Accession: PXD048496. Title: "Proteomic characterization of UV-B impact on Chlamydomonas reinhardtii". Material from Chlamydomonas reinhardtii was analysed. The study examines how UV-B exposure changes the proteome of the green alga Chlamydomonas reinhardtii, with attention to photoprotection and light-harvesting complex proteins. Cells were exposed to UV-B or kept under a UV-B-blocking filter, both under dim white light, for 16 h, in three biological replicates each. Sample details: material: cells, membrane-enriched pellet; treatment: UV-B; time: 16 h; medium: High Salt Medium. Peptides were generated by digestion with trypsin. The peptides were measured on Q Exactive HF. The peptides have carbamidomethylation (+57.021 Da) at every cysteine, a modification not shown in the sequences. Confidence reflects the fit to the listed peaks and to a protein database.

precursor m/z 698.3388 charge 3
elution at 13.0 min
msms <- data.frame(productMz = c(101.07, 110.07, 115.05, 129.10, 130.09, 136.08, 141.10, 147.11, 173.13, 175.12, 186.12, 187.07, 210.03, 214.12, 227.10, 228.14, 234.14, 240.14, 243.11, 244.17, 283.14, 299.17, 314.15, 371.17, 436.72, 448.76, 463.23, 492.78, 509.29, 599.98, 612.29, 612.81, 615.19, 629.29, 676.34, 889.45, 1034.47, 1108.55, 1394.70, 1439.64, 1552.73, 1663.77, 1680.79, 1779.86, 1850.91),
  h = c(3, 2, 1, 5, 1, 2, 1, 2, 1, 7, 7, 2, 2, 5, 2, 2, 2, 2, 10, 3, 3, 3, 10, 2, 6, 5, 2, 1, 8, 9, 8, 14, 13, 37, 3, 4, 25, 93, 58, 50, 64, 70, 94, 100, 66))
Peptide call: GGQAVQLSEDHVPDREAER - 99%
Mods: none
Bond coverage: 10 of 18
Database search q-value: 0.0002
Precursor neutral mass: 2091.995 Da
What each peak is:
immonium Q	101.07
immonium H	110.07
b2	115.05
y1	175.12
internal-VQ	228.14
b3	243.11
internal-QAV	299.17
b4	314.15
y7++	436.72
y10++	612.29
y9	1108.55
y12	1439.64
y13	1552.73
y14-NH3	1663.77
y14	1680.79
y15	1779.86
y16	1850.91